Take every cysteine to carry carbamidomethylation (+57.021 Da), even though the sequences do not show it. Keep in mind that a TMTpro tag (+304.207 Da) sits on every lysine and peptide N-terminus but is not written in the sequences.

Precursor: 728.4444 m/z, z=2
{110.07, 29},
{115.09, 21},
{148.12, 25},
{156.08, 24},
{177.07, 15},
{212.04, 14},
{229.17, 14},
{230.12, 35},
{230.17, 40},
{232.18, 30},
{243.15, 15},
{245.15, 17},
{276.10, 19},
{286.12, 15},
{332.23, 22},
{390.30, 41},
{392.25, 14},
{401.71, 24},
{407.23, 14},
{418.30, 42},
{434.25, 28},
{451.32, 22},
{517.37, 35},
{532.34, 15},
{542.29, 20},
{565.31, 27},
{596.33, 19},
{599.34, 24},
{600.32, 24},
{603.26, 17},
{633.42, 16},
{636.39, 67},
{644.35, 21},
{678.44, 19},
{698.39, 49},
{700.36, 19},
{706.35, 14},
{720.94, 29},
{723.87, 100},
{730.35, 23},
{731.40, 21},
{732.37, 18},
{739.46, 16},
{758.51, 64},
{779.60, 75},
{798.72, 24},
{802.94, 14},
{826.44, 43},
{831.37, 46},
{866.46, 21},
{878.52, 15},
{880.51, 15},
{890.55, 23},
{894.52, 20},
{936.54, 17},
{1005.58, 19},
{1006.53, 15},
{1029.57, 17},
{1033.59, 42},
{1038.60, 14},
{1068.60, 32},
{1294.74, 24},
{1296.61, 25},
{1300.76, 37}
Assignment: IVIQCSK (confidence 90%)
Error: -2.3 ppm; Explained intensity: 19%; Protein match: VPS35 endosomal protein-sorting factor-like (VPS35L, Q7Z3J2); Location: 210-216; Stretches of unproven order: C5-S6
What each peak is:
a1	390.30
b1	418.30
y1	451.32
b2	517.37
y3	698.39
b4	758.51
y4	826.44
b6	1005.58
y6	1038.60

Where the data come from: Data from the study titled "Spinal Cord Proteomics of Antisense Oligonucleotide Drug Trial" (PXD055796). Sampled organism(s): Homo sapiens. The sample: run type: fraction series; material: spinal cord tissue; extract: high-pH reversed-phase peptide fraction; fraction: 25. The protein sample was treated with trypsin for digestion. The peptide ions were fragmented by HCD; the mass spectrometer was Orbitrap Astral.